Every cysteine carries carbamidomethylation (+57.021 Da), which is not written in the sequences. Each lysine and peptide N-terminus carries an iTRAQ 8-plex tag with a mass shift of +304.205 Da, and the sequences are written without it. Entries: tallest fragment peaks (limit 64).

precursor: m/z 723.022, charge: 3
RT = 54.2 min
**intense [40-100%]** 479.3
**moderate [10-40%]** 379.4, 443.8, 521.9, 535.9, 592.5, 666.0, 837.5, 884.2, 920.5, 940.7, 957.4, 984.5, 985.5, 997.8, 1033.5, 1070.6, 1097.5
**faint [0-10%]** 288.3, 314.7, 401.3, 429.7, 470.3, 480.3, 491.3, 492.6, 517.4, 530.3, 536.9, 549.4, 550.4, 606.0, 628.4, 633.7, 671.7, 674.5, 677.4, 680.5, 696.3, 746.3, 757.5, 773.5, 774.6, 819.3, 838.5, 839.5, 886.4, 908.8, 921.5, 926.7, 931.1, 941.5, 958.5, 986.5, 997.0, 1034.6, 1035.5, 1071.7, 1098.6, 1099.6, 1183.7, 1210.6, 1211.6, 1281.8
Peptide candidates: {"GEHEEAILM[Oxidation]CM[Oxidation]EIIR": "99%"}
Elemental formula: C83[13C]7H151N24[15N]O30S3
From protein: General transcription factor IIIC subunit 3 (Gtf3c3, D4A7Q9)
Position in protein: 160-174
Neutral mass: 2166.044 Da
Fragment matches:
y(2) 288.3
b(3)++ 314.7
b(4)++ 379.4
y(3) 401.3
b(5)++ 443.8
b(6)++ 479.3
b(2) 491.3
b(7)++ 535.9
y(8)++ 549.4
b(8)++ 592.5
y(9)++ 606.0
b(3) 628.4
b(9)++ 666.0
y(5) 677.4
b(4) 757.5
y(6) 837.5
y(6) 13C 838.5
b(12)++ 884.2
b(13)++ 940.7
b(6) 957.4
b(6) 13C 958.5
y(7) 984.5
y(7) 13C 985.5
b(14)++ 997.0
b(7) 1070.6
b(7) 13C 1071.7
y(8) 1097.5
y(8) 13C 1098.6
b(8) 1183.7
y(9) 1210.6
y(9) 13C 1211.6
y(10) 1281.8

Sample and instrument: Species of origin: Rattus rattus. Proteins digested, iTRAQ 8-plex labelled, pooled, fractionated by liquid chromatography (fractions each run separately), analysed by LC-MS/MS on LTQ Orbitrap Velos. Sample conditions: material: INS-1E insulinoma cells; strain: INS-1E. Enzyme used for proteolysis: trypsin. Acquisition: CID on LTQ Orbitrap Velos. Fragments were measured at unit resolution, so match them within 0.5 m/z.